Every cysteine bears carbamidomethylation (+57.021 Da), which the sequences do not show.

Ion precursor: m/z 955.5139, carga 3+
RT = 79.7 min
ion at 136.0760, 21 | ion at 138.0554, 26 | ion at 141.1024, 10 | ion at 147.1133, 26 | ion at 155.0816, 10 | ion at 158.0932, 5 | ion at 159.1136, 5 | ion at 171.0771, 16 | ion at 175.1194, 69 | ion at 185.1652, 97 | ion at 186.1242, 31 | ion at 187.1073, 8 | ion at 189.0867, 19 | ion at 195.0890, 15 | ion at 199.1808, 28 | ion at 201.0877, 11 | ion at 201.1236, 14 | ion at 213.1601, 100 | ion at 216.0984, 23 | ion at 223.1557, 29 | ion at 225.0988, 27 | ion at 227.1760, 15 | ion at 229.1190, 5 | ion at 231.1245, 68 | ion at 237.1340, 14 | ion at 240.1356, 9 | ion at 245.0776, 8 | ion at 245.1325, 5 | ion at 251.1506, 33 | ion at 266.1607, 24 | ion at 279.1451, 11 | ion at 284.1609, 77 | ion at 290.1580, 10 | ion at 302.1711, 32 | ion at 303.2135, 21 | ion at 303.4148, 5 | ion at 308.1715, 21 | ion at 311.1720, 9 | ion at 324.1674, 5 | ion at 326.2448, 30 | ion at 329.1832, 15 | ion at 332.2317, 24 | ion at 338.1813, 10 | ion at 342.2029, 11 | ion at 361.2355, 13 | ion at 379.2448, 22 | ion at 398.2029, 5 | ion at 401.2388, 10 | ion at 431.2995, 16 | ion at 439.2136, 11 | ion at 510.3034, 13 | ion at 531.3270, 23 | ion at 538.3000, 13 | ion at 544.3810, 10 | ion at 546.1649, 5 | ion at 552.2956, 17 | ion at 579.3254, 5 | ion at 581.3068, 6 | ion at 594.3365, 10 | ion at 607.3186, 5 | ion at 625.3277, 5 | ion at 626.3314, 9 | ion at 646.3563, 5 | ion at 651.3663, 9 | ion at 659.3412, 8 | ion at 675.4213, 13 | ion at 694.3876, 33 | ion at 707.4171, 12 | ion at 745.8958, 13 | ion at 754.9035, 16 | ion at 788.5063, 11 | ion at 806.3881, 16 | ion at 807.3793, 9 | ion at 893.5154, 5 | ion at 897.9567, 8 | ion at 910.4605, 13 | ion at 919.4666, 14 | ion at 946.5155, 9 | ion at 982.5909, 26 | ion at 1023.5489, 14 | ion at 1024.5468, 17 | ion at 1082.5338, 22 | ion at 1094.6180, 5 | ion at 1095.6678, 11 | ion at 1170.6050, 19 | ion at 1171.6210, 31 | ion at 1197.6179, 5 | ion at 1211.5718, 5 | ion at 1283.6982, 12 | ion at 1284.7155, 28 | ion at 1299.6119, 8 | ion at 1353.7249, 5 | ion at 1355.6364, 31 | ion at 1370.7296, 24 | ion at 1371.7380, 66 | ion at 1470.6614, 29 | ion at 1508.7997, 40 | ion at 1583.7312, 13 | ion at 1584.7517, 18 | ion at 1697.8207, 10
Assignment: KHISQISVAEDDDESLLGHVM(ox)IVGKK
How sure: 0.85
Chemical formula: C123H206N34O42S
Precursor error: +15.7 ppm
Explained intensity: 9%
Cleavages seen: 9 of 25
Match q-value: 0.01
Protein: HIT domain-containing protein (A0ABI7YU68)
Protein positions: 46-71
Protein's organism: Felis catus
Precursor neutral mass: 2863.520 Da
Annotation: 147.1133 [y1]; 266.1607 [b2]; 332.2317 [y3]; 361.2355 [b3-H2O]; 379.2448 [b3]; 431.2995 [y4]; 538.3000 [b10-H2O 2+]; 544.3810 [y5]; 594.3365 [b5]; 707.4171 [b6]; 893.5154 [b8]
Probably co-isolated: STLVHSLFLTDLYKDR (2+, m/z 954.51): 175.1194 [y1]; 189.0867 [b2]; 302.1711 [b3]; 401.2388 [b4]; 581.3068 [y4]; 625.3277 [b6]; 694.3876 [y5]; 910.4605 [y7]; 1023.5489 [y8]; 1283.6982 [y10]; 1370.7296 [y11]

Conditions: Organism(s): Felis catus. Sample details: material: brain tissue; health: healthy. Proteins were proteolysed with trypsin. Tandem mass spectra were obtained on Q Exactive HF by means of HCD fragmentation.